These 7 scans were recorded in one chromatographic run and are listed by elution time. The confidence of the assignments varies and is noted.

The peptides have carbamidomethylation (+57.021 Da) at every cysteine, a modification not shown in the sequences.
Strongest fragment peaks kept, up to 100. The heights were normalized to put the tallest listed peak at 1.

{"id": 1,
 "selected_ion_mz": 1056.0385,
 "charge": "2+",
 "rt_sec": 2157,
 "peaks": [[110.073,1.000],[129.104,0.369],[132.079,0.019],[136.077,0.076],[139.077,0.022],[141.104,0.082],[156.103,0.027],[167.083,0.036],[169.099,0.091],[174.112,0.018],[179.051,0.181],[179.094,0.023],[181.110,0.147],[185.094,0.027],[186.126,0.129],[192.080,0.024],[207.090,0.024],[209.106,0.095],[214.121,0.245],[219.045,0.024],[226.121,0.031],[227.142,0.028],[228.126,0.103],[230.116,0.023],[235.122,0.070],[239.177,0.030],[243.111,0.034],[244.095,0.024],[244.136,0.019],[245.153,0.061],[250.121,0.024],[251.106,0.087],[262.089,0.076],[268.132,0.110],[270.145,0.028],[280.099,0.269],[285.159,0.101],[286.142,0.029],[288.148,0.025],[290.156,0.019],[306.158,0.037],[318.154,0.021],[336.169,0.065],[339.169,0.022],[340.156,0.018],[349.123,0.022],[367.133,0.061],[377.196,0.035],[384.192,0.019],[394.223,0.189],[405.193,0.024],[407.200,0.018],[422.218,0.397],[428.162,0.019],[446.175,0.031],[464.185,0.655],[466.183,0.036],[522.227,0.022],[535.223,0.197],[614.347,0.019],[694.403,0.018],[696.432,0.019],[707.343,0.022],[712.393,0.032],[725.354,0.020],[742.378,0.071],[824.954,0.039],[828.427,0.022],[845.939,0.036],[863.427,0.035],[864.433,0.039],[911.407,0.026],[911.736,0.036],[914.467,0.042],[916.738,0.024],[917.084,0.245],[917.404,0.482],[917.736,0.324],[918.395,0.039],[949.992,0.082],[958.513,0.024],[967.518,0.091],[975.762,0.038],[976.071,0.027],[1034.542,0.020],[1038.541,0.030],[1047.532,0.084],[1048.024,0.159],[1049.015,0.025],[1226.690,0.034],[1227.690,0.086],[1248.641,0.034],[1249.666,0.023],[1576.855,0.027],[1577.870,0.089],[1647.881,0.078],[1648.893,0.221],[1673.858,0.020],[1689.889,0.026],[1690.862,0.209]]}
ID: NVAHPATNTKVDKTVAPSTC
Confidence: high
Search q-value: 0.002
Peak identities:
immonium H 110.073
int PA-CO 141.104
int PS-H2O 167.083
int PA 169.099
y(1) 179.051
int AH-CO 181.110
int PS 185.094
a(2) 186.126
int AH 209.106
b(2) 214.121
int HP 235.122
y(2)-H2O 262.089
b(3)-NH3 268.132
int PAT 270.145
y(2) 280.099
b(3) 285.159
int PST 286.142
int AHP 306.158
y(3)-H2O 349.123
y(3) 367.133
int AHPA 377.196
int PATN 384.192
a(4) 394.223
b(4)-NH3 405.193
b(4) 422.218
y(4)-H2O 446.175
y(4) 464.185
y(5) 535.223
y(8) 863.427
b(19)-NH3++ 958.513
b(10) 1034.542
p-NH3++ 1047.532
p-NH3++ iso1 1048.024
b(12) 1248.641
b(15) 1576.855
b(16) 1647.881
y(16) 1689.889

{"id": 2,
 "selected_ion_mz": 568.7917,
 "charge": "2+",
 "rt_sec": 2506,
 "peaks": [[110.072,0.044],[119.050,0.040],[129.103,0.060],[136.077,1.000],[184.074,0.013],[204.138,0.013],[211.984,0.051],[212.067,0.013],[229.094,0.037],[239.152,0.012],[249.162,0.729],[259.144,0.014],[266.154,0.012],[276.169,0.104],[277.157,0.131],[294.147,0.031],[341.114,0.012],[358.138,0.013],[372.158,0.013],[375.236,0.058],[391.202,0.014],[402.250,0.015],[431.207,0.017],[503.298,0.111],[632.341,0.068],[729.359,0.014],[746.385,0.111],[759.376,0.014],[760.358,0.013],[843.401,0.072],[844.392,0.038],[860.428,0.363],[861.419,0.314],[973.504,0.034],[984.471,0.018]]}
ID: YINNEQVRT
Confidence: high
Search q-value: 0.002
Peak identities:
immonium Y 136.077
int NN 229.094
a(2) 249.162
b(2)-H2O 259.144
y(2) 276.169
b(2) 277.157
int NNE 358.138
y(3) 375.236
b(3) 391.202
y(4) 503.298
y(5) 632.341
y(6)-NH3 729.359
y(6) 746.385
b(7)-H2O 843.401
b(7)-NH3 844.392
y(7) 860.428
b(7) 861.419

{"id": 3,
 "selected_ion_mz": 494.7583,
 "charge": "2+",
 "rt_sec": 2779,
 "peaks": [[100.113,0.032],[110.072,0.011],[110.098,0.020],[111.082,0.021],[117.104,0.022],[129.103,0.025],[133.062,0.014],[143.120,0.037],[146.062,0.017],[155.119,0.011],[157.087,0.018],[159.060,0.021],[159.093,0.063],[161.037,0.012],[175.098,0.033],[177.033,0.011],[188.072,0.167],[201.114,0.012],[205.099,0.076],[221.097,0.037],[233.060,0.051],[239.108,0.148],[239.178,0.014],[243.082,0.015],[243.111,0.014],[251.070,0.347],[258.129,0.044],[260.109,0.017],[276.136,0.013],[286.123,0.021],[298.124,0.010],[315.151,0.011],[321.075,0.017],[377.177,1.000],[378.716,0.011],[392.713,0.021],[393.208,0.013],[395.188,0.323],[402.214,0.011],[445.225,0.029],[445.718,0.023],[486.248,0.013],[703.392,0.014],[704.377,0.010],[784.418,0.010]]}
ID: [+26.0157]-VCKKNGAW
Confidence: very low
Peak identities:
immonium W 159.093
y(1) 205.099
a(2) 258.129
y(2) 276.136
b(2) 286.123
b(7)++ 392.713
p-NH3++ 486.248
y(6) 703.392
b(7) 784.418

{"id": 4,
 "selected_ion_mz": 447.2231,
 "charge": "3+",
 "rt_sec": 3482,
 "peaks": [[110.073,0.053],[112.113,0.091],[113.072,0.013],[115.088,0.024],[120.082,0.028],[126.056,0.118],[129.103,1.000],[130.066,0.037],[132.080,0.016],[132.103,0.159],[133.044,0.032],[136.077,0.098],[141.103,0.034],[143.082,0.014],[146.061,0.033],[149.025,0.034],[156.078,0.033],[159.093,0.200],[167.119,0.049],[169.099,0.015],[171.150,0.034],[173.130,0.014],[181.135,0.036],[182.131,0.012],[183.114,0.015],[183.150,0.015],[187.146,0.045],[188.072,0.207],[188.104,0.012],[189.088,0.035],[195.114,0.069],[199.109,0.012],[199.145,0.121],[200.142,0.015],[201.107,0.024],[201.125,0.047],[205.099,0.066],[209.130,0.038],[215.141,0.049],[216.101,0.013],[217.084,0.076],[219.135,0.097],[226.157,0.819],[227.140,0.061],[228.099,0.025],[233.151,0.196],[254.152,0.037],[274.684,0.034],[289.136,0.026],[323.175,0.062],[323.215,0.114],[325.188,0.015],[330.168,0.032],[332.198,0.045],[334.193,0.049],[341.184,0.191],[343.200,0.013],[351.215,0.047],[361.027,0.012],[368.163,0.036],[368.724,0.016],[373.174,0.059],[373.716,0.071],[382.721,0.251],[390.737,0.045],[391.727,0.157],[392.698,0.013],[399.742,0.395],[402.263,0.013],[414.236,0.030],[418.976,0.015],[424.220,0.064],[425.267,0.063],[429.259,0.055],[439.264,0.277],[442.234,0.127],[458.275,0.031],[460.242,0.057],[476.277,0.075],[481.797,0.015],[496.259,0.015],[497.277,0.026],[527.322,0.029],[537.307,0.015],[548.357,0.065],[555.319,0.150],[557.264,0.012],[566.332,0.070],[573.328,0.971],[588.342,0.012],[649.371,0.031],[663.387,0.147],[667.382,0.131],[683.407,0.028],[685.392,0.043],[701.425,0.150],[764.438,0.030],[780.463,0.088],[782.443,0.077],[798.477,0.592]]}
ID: [+26.0157]-LSNTNCKKYW
Confidence: low
Peak identities:
a(1) 112.113
immonium C(cam) 133.044
immonium Y 136.077
immonium W 159.093
a(2) 199.145
y(1) 205.099
b(2)-H2O 209.130
b(2) 227.140
b(3)-H2O 323.175
b(3) 341.184
y(2) 368.163
y(5)++ 392.698
a(4) 414.236
b(4)-H2O 424.220
b(4) 442.234
y(3) 496.259
y(8)++ 557.264

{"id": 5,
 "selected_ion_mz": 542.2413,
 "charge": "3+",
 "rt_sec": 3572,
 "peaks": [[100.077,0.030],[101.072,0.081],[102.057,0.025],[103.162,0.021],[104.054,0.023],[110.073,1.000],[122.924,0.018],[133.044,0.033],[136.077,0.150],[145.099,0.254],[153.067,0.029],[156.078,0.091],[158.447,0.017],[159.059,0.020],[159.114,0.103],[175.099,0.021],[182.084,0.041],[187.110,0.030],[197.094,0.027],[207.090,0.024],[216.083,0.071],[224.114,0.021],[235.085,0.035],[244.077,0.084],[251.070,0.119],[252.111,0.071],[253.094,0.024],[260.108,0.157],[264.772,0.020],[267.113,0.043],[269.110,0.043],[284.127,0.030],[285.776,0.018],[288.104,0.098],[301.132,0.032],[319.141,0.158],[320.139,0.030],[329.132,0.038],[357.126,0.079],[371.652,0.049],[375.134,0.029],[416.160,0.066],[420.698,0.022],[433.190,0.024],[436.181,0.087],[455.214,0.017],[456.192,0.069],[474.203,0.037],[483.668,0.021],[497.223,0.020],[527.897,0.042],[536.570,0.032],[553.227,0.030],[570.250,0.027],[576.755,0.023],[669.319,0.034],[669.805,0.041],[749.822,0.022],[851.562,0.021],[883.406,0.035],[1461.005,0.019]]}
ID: [+26.0157]-TCSVMHEALHNHY
Confidence: fairly high
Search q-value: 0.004
Peak identities:
a(1) 100.077
immonium E 102.057
immonium M 104.054
immonium H 110.073
immonium C(cam) 133.044
immonium Y 136.077
int SV-CO 159.114
y(1) 182.084
int SV 187.110
int HN 252.111
a(2) 260.108
int HE 267.113
int MH 269.110
b(2) 288.104
y(2)-H2O 301.132
y(2) 319.141
b(3)-H2O 357.126
b(6)++ 371.652
b(3) 375.134
y(3)-NH3 416.160
y(3) 433.190
b(7)++ 436.181
int SVMH 455.214
b(4)-H2O 456.192
b(4) 474.203
int VMHE 497.223
p-NH3+++ 536.570
y(4)-NH3 553.227
y(4) 570.250
y(11)++ 669.319
y(7) 883.406

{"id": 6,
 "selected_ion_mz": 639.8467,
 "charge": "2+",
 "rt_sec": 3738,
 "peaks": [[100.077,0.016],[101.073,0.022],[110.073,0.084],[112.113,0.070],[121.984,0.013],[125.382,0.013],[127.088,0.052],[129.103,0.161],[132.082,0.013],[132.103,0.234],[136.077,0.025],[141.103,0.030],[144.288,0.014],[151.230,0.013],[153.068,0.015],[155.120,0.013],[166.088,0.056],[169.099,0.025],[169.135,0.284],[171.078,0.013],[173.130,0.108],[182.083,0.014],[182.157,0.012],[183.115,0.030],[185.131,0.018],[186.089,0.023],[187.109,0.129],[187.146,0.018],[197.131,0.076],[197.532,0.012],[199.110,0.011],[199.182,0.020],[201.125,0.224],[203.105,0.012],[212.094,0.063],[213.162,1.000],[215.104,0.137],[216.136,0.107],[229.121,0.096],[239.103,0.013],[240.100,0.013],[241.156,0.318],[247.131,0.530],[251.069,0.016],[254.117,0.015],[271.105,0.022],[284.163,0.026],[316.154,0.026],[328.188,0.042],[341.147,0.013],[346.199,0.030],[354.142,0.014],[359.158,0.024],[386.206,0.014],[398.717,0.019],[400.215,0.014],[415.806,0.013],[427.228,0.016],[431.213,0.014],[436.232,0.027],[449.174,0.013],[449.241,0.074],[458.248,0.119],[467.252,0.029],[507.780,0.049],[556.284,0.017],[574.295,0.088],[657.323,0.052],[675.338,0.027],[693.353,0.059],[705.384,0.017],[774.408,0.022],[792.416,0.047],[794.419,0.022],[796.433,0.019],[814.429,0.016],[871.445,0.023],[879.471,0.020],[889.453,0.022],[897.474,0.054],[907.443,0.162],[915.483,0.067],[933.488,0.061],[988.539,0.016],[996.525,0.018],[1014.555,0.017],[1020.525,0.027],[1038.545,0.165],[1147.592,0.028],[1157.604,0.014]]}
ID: [+26.0157]-TISKTSSTTVDL
Confidence: very low
Peak identities:
a(1) 100.077
y(1) 132.103
int IS-CO 173.130
int IS-H2O 183.115
int VD-CO 187.109
int IS 201.125
int TT 203.105
a(2) 213.162
int VD 215.104
int SK 216.136
y(2)-H2O 229.121
b(2) 241.156
y(2) 247.131
int TVD 316.154
b(3) 328.188
y(3) 346.199
b(9)-H2O++ 458.248
b(9)++ 467.252
b(10)-H2O++ 507.780
b(11)++ 574.295
b(8)-H2O 814.429
b(9)-H2O 915.483
b(9) 933.488
b(10)-H2O 1014.555
y(10)-H2O 1020.525
y(10) 1038.545
b(11) 1147.592

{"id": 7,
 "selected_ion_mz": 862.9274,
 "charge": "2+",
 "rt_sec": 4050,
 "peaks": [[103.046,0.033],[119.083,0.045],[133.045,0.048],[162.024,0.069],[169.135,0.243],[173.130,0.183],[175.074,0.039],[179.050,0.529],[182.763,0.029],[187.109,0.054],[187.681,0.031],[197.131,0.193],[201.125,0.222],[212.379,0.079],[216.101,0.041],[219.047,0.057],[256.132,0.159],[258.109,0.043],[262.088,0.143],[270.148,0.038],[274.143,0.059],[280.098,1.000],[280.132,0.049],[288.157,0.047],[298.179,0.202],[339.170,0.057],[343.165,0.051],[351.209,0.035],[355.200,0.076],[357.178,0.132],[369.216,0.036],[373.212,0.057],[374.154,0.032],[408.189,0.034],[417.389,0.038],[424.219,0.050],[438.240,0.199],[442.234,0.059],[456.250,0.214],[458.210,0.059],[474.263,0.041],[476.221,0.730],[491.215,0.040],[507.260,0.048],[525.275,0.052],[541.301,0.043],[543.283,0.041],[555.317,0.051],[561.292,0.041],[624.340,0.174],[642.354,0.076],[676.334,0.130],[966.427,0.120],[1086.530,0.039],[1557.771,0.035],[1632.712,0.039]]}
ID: SLSSVVSVTSSSQPVTC
Confidence: fairly high
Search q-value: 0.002
Peak identities:
immonium C(cam) 133.045
int PV-CO 169.135
a(2) 173.130
int SS 175.074
y(1) 179.050
int SV 187.109
int PV 197.131
b(2) 201.125
int SQ 216.101
int SSV-H2O 256.132
y(2)-H2O 262.088
b(3)-H2O 270.148
int SSV 274.143
y(2) 280.098
b(3) 288.157
int PVT 298.179
b(4)-H2O 357.178
int SSVV 373.212
b(5)-H2O 456.250
y(4)-H2O 458.210
b(5) 474.263
y(4) 476.221
b(6)-H2O 555.317
b(7)-H2O 642.354
y(9) 966.427

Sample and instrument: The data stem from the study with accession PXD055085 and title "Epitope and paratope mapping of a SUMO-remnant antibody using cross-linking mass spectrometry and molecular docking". The sample was sourced from Oryctolagus sp. 'Rabbit_OD'. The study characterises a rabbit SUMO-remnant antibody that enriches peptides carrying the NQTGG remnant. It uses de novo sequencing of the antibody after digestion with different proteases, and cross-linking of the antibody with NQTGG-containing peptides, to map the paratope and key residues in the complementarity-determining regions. Experimental condition: material: purified SUMO-remnant antibody; treatment: cross-linked with NQTGG peptide (DSS). For digestion, chymotrypsin was used.